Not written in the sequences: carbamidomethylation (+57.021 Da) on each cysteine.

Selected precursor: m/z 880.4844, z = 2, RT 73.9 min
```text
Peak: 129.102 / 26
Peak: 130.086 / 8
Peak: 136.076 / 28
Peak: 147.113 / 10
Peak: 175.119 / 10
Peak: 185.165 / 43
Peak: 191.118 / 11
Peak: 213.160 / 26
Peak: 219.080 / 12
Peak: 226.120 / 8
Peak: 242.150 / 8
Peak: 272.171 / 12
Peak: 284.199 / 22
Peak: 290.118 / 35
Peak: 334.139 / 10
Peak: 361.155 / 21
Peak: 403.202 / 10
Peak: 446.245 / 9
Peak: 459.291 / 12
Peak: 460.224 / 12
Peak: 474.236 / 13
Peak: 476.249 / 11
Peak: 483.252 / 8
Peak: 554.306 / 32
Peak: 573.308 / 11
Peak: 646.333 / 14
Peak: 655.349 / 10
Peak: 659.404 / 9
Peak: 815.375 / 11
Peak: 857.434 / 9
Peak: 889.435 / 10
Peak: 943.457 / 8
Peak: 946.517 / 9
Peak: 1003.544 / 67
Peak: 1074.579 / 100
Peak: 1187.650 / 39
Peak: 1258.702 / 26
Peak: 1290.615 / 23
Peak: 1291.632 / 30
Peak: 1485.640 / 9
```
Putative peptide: IVAAM[Oxidation]ALAGSEASLQLAK
Confidence: almost certain
Modifications: oxidation on M5
Monoisotopic mass: 1758.9550 Da
Precursor error: -0.4 ppm
Intensity explained: 63%
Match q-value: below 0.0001
Taxon: Streptococcus mutans
Observed mass: 1758.954 Da
Order not fixed by the main ion series: I1-V2, A4-M5, S10-A12, S13-L14, Q15-A17
Assignments: y11 1074.579 | y10 1003.544 | a2 185.165 | y12 1187.650 | internal-AAM[Oxidation] 290.118 | y13 1258.702 | y1-H2O 129.102 | b2 213.160 | b3 284.199 | internal-AAM[Oxidation]A 361.155 | y4 459.291 | internal-AM[Oxidation] 219.080 | b6 573.308 | internal-AM[Oxidation]AL 403.202 | y1 147.113 | y9 946.517 | y6 659.404 | y1-NH3 130.086 | internal-LQ 242.150

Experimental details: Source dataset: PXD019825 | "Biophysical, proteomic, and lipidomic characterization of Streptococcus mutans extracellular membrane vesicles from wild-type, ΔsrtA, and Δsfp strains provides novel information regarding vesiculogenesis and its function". Source organism: Streptococcus mutans serotype C. Digestion of the proteins employed trypsin. The measurements were made on Q Exactive HF.